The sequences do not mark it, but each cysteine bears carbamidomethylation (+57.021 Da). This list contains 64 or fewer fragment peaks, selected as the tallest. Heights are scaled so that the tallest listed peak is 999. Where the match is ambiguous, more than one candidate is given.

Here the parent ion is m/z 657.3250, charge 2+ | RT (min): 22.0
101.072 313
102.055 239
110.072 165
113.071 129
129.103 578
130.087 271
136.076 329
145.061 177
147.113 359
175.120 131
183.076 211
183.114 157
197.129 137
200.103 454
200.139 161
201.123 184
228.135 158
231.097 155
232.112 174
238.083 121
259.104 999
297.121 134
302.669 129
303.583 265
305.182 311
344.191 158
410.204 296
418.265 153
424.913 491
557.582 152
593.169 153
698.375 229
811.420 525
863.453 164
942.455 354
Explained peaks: y1 147.113; y3 305.182; y4 418.265; y7 811.420; y8 942.455; b2 145.061; b3 259.104; y1-18 129.103; y1-17 130.087; y2-18 200.139; y2-17 201.123; int NL 228.135; int TE 231.097; E immonium 102.055; Y immonium 136.076
Candidate: SGNLMYTEISAK [confident, 99%]
PTMs: none; Elemental formula: C56H92N14O20S; Precursor error: +1.6 ppm; Matched intensity: 54%; Bonds covered: 7 of 11; Protein's organism: Anncaliia algerae; Neutral mass: 1312.635 Da; Order taken from the database: S1-G2, Y6-E8, S10-A11

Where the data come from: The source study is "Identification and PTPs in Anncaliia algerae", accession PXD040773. The sample material stems from Anncaliia algerae. The sample: material: purified polar tubes from germinated spores; extract: total extract: 2.5% SDS with 100 mM DTT. For digestion, trypsin was used. The instrument in this experiment was Q Exactive HF; ions were fragmented by HCD.